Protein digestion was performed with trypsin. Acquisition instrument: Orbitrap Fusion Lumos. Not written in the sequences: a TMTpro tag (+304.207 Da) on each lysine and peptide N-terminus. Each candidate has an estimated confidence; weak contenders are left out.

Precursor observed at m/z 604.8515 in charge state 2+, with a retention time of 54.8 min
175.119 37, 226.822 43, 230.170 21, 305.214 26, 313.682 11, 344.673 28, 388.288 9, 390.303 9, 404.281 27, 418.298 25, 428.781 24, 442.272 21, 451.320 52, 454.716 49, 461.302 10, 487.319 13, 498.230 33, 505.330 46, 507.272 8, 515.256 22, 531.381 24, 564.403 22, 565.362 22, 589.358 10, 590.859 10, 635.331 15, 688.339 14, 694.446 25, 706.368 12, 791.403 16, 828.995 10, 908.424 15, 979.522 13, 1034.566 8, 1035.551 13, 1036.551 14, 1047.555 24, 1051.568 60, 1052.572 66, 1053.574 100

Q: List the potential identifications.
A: ILYPQDR - 85%

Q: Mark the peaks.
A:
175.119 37 y1, 226.822 43 ?, 230.170 21 ?, 305.214 26 intact tag, 313.682 11 ?, 344.673 28 ?, 388.288 9 ?, 390.303 9 a1, 404.281 27 ?, 418.298 25 b1, 428.781 24 ?, 442.272 21 ?, 451.320 52 ?, 454.716 49 ?, 461.302 10 ?, 487.319 13 ?, 498.230 33 y4-NH3, 505.330 46 ?, 507.272 8 ?, 515.256 22 y4, 531.381 24 b2, 564.403 22 ?, 565.362 22 ?, 589.358 10 ?, 590.859 10 ?, 635.331 15 ?, 688.339 14 ?, 694.446 25 b3, 706.368 12 ?, 791.403 16 y6, 828.995 10 ?, 908.424 15 ?, 979.522 13 ?, 1034.566 8 ?, 1035.551 13 ?, 1036.551 14 ?, 1047.555 24 ?, 1051.568 60 ?, 1052.572 66 ?, 1053.574 100 ?

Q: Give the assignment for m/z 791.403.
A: The peak at m/z 791.403 belongs to y6, i.e. the last 6 residues (LYPQDR), charge 1+.

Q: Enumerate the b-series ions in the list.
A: b1, b2 and b3.

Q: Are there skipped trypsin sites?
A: None.

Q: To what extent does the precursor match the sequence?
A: The error is -0.1 ppm, given a calculated m/z of 604.8516.